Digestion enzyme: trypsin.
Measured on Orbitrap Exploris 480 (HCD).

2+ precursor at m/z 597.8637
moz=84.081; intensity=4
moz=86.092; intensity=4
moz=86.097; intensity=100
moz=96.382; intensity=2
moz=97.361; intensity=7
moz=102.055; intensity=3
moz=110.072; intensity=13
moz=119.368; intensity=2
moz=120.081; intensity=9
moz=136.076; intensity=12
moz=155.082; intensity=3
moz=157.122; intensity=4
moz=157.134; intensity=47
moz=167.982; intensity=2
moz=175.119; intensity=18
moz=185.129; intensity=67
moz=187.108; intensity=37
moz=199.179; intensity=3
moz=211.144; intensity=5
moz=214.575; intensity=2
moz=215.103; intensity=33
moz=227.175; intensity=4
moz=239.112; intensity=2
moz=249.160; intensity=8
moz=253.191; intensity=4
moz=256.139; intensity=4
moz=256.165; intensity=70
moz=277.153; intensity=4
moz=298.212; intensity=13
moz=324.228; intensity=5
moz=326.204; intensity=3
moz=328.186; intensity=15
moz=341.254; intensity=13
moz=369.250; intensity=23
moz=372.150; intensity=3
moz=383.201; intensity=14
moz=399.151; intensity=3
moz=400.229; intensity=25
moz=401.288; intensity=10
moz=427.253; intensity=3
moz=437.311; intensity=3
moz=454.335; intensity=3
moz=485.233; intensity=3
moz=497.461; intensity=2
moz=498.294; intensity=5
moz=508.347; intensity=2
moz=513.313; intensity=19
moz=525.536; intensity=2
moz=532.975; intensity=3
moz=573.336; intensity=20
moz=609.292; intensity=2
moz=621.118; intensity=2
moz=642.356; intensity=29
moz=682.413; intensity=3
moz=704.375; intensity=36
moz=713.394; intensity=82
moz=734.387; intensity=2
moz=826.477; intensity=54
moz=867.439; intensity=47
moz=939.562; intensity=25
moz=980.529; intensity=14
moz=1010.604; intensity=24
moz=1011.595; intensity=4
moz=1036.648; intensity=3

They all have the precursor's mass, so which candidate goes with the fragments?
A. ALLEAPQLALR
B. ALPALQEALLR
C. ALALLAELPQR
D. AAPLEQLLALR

Option C, ALALLAELPQR. Count of matched b and y ions: 6 for A, 4 for B, 12 for C and 1 for D.

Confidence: high
Assignments: 86.097 is imm(L/I); 713.394 is y6; 256.165 is b3; 185.129 is b2; 826.477 is y7; 157.134 is a2; 642.356 is y5; 400.229 is y3; 939.562 is y8; 1010.604 is y9; 369.250 is b4; 513.313 is y4; 175.119 is y1; 383.201 is y3-NH3; 341.254 is a4; 298.212 is internal LAL; 211.144 is internal LP; 227.175 is internal LL; 682.413 is b7; 427.253 is internal LLAE; 199.179 is internal LL-CO; 102.055 is imm(E)
Probably co-isolated: DVIYMGDILR/2 at m/z 597.81, with 215.103 is b2; 328.186 is b3; 401.288 is y3; 573.336 is y5; 704.375 is y6; 867.439 is y7; 980.529 is y8